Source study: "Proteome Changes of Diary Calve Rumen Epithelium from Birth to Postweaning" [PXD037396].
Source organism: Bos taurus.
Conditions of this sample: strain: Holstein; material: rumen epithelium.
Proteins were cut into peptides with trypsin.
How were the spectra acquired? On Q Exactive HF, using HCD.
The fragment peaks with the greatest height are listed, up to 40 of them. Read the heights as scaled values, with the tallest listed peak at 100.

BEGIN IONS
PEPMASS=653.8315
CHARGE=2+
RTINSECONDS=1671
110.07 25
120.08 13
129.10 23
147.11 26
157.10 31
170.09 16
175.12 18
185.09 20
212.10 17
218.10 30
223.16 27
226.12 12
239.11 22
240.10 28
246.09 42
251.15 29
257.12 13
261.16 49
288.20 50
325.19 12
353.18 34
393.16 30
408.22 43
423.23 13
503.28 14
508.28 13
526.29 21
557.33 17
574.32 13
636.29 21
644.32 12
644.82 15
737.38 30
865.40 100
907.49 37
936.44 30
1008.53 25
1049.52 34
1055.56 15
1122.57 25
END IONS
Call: SPNTGLYANLEK
Posterior probability: 99%
Alternative assignments: none in contention
Modifications: none; Molecular formula: C57H91N15O20; Monoisotopic mass: 1305.6565 Da; Precursor mass error: -6.1 ppm; Bond coverage: 7 of 11; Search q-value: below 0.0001; Protein match: NAD-dependent protein deacetylase sirtuin-2 (SIRT2, F6QK60); Protein's organism: Bos taurus
Fragment matches: 129.10 y(1)-H2O | 147.11 y(1) | 157.10 a(2) | 185.09 b(2) | 503.28 y(4) | 574.32 y(5) | 737.38 y(6) | 907.49 y(8) | 1008.53 y(9) | 1122.57 y(10)